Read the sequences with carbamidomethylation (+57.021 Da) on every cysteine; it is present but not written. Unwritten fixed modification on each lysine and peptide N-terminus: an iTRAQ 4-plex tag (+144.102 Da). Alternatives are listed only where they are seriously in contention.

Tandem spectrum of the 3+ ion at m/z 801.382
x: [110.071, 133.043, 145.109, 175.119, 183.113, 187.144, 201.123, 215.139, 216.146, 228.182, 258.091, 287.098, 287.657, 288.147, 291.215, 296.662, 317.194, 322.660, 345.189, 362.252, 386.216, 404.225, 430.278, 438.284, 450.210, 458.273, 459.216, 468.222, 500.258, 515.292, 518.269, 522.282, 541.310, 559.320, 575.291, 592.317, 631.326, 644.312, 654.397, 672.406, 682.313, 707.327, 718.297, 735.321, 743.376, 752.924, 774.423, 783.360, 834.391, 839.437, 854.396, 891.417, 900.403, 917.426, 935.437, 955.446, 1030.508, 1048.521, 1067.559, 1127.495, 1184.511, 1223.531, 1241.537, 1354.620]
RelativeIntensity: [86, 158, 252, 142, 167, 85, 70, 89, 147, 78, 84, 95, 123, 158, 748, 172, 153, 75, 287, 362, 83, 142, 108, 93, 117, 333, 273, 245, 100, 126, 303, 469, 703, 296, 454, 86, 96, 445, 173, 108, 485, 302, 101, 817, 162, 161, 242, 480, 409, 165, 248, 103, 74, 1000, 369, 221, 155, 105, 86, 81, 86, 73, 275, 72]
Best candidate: ATSNGCVTIIGGGDTATCCAK - 0.99
Modified residues: only the fixed ones
Explained intensity: 63%
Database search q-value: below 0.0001
Observed mass: 2401.124 Da
Peaks accounted for:
133.04 C(cam) immonium
145.11 whole tag
183.11 int(VT-H2O)
187.14 int(TI-CO)
201.12 int(VT)
215.14 int(TI)
216.15 b1
287.10 int(GGGD)
291.22 y1
317.19 b2
362.25 y2
386.22 b3-H2O
404.23 b3
500.26 b4-H2O
518.27 b4
522.28 y3
575.29 b5
682.31 y4
707.33 a6
718.30 b6-NH3
735.32 b6
783.36 y5
834.39 b7
854.40 y6
917.43 b8-H2O
935.44 b8
955.45 y7
1030.51 b9-H2O
1048.52 b9
1127.50 y9
1184.51 y10
1223.53 y11-H2O
1241.54 y11
1354.62 y12

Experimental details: Derived from Mus musculus. The sample: material: sperm; itraq mix: Cmtm4 knockout and wild type. The enzyme used for digestion was trypsin. The mass spectrometer used for acquisition was Q Exactive.